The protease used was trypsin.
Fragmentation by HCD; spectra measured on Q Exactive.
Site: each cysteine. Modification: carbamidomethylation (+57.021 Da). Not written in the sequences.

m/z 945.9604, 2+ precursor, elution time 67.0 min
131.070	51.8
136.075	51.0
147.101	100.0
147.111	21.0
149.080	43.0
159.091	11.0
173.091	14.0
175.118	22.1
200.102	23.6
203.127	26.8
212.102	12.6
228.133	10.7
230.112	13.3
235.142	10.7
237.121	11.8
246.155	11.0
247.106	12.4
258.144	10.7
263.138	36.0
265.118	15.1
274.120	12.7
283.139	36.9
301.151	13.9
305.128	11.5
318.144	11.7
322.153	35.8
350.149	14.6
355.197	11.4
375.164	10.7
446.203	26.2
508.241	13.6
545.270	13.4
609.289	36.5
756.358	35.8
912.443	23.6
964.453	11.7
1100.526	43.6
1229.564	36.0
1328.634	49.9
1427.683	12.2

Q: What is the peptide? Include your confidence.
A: AGATYVVESTGVFTTMEK
Posterior probability: 99%

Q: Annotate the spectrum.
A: 147.111 = y1 | 508.241 = y4 | 609.289 = y5 | 756.358 = y6 | 912.443 = y8 | 1100.526 = y10 | 1229.564 = y11 | 1328.634 = y12 | 200.102 = b3 | 301.151 = b4 | 258.144 = y2-H2O | 283.139 = b4-H2O | 446.203 = b5-H2O | 545.270 = b6-H2O | 173.091 = int. AT | 212.102 = int. GAT-H2O | 230.112 = int. GAT | 235.142 = int. YV-CO | 237.121 = int. TY-CO | 247.106 = int. TY-H2O | 263.138 = int. YV | 265.118 = int. TY | 136.075 = immonium Y

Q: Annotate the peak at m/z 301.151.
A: The ion b4 accounts for m/z 301.151: the first 4 residues (AGAT), charge 1+.

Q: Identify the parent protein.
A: Glyceraldehyde-3-phosphate dehydrogenase (GAPDH, P00355), residues 88 to 105; it is shared, with other genes numbering 3.